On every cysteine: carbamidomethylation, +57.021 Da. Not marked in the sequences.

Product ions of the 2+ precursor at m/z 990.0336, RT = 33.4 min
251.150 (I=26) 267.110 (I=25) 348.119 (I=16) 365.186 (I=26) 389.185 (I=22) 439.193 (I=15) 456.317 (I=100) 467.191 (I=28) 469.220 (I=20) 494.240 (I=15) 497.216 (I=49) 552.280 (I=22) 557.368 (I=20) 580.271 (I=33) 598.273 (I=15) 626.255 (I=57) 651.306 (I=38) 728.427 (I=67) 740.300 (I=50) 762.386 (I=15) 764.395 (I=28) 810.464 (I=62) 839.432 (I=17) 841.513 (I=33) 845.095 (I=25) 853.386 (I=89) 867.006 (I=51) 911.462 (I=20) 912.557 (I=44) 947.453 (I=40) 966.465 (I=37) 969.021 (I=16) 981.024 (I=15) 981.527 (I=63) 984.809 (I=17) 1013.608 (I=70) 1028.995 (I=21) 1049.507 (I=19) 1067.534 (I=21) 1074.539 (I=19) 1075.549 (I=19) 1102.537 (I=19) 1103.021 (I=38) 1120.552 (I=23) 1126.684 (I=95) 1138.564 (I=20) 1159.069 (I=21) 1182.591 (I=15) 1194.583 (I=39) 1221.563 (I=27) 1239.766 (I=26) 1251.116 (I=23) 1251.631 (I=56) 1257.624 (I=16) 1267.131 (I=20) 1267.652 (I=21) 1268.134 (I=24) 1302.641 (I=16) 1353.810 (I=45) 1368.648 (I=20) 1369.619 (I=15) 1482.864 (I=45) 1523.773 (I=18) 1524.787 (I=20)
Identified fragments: 456.317 -> y4, 557.368 -> y5, 728.427 -> y7, 841.513 -> y8, 912.557 -> y9, 1013.608 -> y10, 1126.684 -> y11, 1239.766 -> y12, 1353.810 -> y13, 1482.864 -> y14, 810.464 -> y15²⁺, 867.006 -> y16²⁺, 497.216 -> b4, 626.255 -> b5, 740.300 -> b6, 853.386 -> b7, 966.465 -> b8, 1067.534 -> b9, 1138.564 -> b10, 1251.631 -> b11, 1523.773 -> b14, 762.386 -> b14²⁺, 1049.507 -> b9-H2O, 1120.552 -> b10-H2O, 469.220 -> a4, 981.024 -> prec-H2O²⁺, 981.527 -> prec-NH3²⁺, 251.150 -> internal IH, 267.110 -> internal HE, 494.240 -> internal IHEN, 1524.787 -> b14 iso1
Proposed sequence: MDIHENILTAIGNTPLVK
Probability correct: 0.99
Modified residues: none
Elemental formula: C87H147N23O27S
Theoretical neutral mass: 1978.0557 Da
Mass error: -1.6 ppm
Neutral mass: 1978.053 Da
Probably co-isolated: AEEHLALFYPQTDAERDELFQVMSK, 3+, precursor 989.81. Ions: 365.186 -> y3, 467.191 -> b4, 580.271 -> b5, 651.306 -> b6, 764.395 -> b7, 911.462 -> b8

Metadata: Biological source: Myxococcus xanthus. Cells with biotin 100 µM and cephalexin 35 µg/ml for 4 h; RIPA lysis, streptavidin bead enrichment, on-bead trypsin digest, C18 desalting; nanoLC C18 40 min gradient, Orbitrap Exploris 480, data-dependent acquisition. Sample details: material: cells; treatment: biotin 100 µM and cephalexin 35 µg/ml; time: 4 h; medium: 1% CTT liquid medium; extract: streptavidin enrichment of biotinylated proteins, on-bead tryptic digest. Protease: trypsin. The spectra come from Orbitrap Exploris 480, and fragmentation was by HCD.